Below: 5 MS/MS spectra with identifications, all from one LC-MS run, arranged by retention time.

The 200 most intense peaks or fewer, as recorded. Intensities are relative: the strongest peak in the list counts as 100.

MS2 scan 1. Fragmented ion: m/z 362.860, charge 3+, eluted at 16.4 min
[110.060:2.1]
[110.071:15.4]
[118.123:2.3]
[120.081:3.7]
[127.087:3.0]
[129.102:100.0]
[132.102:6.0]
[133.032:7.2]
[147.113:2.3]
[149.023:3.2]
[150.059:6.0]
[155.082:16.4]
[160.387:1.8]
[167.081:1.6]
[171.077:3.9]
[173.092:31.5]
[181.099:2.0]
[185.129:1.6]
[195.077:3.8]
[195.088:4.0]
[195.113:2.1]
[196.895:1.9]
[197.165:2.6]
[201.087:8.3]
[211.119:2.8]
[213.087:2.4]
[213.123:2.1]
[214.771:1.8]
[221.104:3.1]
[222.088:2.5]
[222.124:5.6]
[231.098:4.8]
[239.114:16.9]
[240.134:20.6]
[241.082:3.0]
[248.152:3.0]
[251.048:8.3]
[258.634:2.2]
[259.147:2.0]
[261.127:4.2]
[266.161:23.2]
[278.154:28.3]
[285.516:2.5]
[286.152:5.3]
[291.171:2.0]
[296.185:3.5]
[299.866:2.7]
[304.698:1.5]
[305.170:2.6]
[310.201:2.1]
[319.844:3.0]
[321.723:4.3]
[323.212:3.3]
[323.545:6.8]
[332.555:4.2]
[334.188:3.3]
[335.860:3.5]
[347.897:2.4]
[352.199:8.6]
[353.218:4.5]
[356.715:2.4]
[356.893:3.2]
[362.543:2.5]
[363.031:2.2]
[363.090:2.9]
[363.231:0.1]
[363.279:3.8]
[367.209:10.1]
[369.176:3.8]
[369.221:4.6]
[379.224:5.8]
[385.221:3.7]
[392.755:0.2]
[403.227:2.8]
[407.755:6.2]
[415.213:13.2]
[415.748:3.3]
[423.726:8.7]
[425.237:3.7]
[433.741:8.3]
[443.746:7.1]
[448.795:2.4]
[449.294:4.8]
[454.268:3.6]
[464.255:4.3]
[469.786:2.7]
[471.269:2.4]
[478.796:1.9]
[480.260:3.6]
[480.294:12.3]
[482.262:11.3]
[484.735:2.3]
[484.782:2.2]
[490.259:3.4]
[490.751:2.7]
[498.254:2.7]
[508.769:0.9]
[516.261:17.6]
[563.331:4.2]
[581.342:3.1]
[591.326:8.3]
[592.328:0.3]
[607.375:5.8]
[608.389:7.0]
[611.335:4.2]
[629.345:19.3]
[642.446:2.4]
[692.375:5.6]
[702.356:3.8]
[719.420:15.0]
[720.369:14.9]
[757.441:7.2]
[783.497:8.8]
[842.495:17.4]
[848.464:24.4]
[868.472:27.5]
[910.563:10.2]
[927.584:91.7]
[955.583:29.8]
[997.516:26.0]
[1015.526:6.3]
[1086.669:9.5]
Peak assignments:
110.071  imm. H
150.059  y1
173.092  a2
201.087  b2
221.104  b4-NH3++
258.634  y4++
261.127  y2-NH3
278.154  y2
334.188  internal LTH-H2O
352.199  internal LTH
367.209  internal THK
379.224  y6++
415.213  y3
443.746  y7++
480.294  internal KLTH
498.254  y4-H2O
516.261  y4
611.335  y5-H2O
629.345  y5
757.441  y6
868.472  y7-H2O
997.516  y8-H2O
1015.526  y8
Likeliest peptide: AEEKLTHKM
Posterior probability: 99%

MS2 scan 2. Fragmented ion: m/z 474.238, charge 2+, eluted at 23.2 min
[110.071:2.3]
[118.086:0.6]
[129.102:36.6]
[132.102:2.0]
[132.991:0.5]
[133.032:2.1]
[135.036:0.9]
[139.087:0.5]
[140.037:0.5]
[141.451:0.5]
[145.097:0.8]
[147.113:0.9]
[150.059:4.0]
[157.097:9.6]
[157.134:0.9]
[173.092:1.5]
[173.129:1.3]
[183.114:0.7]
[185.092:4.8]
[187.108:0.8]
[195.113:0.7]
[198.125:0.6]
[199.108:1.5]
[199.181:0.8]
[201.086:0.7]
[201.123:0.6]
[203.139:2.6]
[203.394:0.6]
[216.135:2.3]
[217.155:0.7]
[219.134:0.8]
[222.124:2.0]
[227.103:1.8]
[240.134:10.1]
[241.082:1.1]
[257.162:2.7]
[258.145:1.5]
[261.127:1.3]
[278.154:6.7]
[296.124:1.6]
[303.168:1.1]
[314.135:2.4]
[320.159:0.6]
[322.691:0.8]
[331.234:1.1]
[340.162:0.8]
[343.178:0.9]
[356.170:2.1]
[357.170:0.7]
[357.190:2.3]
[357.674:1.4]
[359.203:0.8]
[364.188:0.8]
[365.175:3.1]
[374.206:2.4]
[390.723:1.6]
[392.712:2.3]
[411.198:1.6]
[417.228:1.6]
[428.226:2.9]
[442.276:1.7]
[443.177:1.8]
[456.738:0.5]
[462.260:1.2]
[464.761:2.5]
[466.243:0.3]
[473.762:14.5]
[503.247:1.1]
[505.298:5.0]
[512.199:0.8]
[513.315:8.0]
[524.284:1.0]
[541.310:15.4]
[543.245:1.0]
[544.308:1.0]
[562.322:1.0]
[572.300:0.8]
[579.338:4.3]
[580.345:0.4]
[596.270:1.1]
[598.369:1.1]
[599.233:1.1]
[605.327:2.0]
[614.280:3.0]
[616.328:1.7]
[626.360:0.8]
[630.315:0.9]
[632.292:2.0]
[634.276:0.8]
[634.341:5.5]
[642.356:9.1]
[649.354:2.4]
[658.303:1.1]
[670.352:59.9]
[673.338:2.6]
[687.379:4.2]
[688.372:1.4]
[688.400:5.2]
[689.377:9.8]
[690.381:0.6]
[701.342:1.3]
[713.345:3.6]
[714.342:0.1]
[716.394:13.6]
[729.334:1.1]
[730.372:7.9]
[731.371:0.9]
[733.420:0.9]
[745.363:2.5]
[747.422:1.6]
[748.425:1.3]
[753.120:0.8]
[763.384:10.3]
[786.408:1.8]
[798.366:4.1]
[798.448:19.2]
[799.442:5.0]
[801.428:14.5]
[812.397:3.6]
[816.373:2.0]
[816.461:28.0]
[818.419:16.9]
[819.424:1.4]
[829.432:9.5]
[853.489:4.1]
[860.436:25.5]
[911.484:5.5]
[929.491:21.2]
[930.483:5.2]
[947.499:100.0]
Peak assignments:
132.102  y1
157.097  a2
185.092  b2
201.123  y4-NH3++
203.139  y2
296.124  b3-H2O
314.135  b3
331.234  y3
443.177  b4
505.298  y5
512.199  b5-H2O
599.233  b6-H2O
616.328  y6-H2O
634.341  y6
763.384  y7
798.366  b8-H2O
816.373  b8
860.436  y8
Likeliest peptide: SPEESSKAL
Posterior probability: 90%

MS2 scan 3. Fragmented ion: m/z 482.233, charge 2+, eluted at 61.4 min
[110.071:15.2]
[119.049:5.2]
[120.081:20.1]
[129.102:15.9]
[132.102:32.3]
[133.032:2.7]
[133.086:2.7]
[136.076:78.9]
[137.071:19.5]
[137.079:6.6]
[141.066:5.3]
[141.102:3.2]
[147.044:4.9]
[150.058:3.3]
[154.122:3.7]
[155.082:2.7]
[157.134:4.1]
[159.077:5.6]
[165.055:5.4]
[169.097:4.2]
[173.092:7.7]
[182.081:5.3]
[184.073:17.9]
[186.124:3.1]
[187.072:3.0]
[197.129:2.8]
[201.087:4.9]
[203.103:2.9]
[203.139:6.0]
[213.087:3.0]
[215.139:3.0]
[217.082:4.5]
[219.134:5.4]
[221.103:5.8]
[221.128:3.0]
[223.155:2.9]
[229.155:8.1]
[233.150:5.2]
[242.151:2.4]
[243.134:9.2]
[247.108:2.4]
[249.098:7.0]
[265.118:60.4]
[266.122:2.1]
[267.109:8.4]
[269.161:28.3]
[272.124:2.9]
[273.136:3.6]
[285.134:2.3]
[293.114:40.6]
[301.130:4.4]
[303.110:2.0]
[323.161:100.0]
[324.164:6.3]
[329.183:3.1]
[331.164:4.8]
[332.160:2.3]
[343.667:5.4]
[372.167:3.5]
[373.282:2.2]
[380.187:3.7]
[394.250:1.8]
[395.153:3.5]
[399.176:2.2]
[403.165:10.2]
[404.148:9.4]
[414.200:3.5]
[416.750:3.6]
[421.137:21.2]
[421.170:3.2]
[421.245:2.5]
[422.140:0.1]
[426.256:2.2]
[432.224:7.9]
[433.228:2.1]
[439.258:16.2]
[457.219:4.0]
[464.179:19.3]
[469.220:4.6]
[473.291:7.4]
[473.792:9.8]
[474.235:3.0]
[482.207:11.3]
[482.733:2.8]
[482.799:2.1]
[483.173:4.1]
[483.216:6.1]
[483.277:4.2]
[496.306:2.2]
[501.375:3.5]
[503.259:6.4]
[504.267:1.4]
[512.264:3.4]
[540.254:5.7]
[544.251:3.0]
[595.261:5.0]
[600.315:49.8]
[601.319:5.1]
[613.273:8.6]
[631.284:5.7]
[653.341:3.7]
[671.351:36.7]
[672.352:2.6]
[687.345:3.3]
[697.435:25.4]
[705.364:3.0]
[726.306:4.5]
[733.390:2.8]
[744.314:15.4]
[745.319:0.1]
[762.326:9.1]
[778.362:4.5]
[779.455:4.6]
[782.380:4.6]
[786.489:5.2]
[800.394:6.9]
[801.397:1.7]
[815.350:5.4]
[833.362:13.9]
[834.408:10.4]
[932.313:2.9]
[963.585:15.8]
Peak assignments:
110.071  imm. H
132.102  y1
136.076  imm. Y
137.079  imm. Y iso1
265.118  a2
266.122  a2 iso1
269.161  y2
293.114  b2
332.160  internal PAY
372.167  internal AYH
432.224  y3
433.228  y3 iso1
469.220  internal PAYH
503.259  y4
504.267  y4 iso1
600.315  y5
601.319  y5 iso1
671.351  y6
672.352  y6 iso1
782.380  y7-H2O
800.394  y7
801.397  y7 iso1
Likeliest peptide: YEAPAYHL
Posterior probability: 99%

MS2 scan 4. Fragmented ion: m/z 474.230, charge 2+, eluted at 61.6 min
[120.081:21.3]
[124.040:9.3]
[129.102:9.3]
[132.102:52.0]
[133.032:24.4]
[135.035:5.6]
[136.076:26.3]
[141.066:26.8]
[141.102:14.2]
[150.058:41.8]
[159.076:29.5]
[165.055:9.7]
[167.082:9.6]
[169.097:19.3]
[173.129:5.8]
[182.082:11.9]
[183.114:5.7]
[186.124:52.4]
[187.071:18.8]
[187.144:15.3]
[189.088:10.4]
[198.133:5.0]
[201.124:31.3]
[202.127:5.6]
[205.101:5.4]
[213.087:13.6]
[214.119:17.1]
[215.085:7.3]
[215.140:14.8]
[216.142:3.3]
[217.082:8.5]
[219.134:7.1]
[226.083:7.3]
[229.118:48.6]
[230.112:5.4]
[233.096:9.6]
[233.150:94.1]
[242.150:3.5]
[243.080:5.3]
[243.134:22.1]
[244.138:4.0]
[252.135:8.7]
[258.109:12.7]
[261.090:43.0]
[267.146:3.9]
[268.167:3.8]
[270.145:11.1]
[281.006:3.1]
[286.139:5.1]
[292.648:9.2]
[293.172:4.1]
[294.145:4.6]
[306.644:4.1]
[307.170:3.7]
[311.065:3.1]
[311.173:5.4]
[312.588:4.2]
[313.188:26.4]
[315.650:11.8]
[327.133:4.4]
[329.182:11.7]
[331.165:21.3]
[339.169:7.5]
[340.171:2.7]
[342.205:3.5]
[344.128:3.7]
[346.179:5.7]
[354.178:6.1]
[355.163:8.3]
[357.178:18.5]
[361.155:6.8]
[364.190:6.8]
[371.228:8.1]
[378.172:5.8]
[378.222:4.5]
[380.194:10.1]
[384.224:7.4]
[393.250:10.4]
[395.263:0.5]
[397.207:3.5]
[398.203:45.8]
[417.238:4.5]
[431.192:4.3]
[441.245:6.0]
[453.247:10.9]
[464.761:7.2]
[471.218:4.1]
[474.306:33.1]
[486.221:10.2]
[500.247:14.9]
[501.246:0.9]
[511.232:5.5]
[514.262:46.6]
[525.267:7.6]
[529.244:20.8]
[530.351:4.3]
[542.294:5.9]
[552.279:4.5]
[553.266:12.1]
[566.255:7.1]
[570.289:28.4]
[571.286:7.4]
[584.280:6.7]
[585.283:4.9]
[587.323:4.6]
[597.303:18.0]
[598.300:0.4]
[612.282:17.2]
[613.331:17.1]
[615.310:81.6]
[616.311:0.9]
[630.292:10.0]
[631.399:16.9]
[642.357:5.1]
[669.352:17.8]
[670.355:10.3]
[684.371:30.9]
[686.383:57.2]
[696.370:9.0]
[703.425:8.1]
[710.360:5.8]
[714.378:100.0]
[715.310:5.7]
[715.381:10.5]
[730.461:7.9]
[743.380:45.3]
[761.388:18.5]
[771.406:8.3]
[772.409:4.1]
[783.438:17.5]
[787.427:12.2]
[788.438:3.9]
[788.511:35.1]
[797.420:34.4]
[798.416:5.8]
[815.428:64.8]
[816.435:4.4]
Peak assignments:
150.058  y1
186.124  a2
214.119  b2
261.090  y2-H2O
313.188  b3
378.172  y3
384.224  b4
441.245  b5
542.294  a6
552.279  b6-H2O
553.266  b6-NH3
570.289  b6
669.352  b7
670.355  b7 iso1
Likeliest peptide: NVVAGEVEM
Posterior probability: 90%

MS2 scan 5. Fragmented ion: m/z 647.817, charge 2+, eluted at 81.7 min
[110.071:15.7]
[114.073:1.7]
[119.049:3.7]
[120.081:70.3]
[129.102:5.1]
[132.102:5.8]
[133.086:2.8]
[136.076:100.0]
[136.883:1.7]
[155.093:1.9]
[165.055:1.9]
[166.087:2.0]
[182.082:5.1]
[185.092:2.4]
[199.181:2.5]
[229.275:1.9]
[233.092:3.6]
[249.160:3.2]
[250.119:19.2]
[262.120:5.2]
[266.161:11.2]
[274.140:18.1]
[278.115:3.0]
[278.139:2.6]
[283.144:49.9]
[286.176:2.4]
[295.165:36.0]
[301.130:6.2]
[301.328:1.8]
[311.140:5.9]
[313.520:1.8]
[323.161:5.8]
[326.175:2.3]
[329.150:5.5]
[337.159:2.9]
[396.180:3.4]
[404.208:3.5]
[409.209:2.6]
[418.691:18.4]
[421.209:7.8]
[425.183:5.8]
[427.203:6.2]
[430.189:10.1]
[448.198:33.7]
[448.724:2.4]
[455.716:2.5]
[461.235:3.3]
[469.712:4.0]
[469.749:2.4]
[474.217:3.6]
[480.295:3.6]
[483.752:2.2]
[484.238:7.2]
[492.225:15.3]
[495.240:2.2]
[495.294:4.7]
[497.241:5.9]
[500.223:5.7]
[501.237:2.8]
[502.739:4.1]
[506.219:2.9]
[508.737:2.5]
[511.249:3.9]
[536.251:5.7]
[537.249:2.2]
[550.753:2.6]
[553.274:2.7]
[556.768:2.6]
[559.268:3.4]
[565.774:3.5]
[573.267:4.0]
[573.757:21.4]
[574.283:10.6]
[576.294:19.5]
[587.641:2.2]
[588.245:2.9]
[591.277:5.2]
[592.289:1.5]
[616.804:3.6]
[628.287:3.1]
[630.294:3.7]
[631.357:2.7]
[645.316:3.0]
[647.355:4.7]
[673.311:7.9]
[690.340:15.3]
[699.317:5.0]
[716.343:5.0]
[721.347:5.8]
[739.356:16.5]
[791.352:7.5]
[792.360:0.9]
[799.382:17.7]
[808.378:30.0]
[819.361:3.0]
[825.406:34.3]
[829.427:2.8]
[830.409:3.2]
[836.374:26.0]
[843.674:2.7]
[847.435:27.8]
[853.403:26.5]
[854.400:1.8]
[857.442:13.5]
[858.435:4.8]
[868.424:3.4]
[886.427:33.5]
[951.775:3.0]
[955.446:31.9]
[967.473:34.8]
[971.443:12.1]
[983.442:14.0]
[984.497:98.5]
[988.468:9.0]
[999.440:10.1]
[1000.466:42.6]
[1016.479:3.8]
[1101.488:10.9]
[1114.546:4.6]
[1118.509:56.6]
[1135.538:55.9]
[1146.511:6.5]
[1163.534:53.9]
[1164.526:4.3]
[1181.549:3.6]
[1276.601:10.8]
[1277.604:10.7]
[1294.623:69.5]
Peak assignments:
110.071  imm. H
120.081  imm. F
132.102  y1
136.076  imm. Y
250.119  internal NY-CO
262.120  internal FN
266.161  internal HK
278.115  internal NY
283.144  a2
295.165  y2
301.130  internal YH
311.140  b2
409.209  y3
425.183  internal YFN
430.189  b3-H2O
448.198  b3
484.238  y7-NH3++
492.225  b7-NH3++
553.274  internal KYFN
559.268  b4-NH3
565.774  y8-NH3++
573.267  b8-H2O++
573.757  b8-NH3++
574.283  y8++
576.294  b4
588.245  internal YFNY
592.289  internal YHKY
721.347  b5-H2O
739.356  b5
830.409  y6-NH3
847.435  y6
858.435  a6
886.427  b6
967.473  y7-NH3
983.442  b7-NH3
984.497  y7
1000.466  b7
1135.538  a8
1146.511  b8-NH3
1163.534  b8
1294.623  p
Likeliest peptide: FYHKYFNYL
Posterior probability: 99%

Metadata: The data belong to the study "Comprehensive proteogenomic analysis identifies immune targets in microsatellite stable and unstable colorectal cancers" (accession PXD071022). The biological material was derived from Homo sapiens. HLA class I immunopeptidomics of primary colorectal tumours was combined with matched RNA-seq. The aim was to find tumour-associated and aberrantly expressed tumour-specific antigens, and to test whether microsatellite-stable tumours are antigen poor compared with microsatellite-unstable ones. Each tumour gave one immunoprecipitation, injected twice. The peptides were not produced by a protease digestion step. The mass spectrometer was Orbitrap Ascend.